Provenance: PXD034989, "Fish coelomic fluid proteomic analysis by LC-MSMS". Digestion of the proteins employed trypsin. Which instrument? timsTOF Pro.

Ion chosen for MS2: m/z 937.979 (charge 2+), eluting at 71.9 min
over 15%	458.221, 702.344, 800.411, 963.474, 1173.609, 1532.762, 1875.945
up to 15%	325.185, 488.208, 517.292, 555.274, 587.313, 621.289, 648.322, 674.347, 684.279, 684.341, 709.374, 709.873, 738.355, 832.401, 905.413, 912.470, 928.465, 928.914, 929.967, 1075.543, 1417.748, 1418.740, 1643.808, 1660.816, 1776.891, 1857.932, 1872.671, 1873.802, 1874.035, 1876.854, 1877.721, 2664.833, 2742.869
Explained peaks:
517.292	y4
800.411	y7 +PGE
963.474	y8 +Y
1173.609	y10 +PL
587.313	y10^2
1417.748	y12 +PF
709.374	y12^2
1532.762	y13 +D
1660.816	y14 +Q
458.221	b4
555.274	b5 +P
702.344	b6 +F
912.470	b8 +PL
1075.543	b9 +Y
1643.808	y14-NH3
325.185	b3-H2O
684.341	b6-H2O
674.347	a6
488.208	internal QDPF
709.873	y12^2 isotope
Sequences that fit: {"LTQDPFPLYPGEEIQK": "firm, 99%"}
Modified residues: none; Chemical formula: C87H131N19O27; Calculated mass: 1873.9462 Da; Matched intensity: 55%; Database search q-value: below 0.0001; Order taken from the database: L1-T2, P7-L8, P10-E12, E13-K16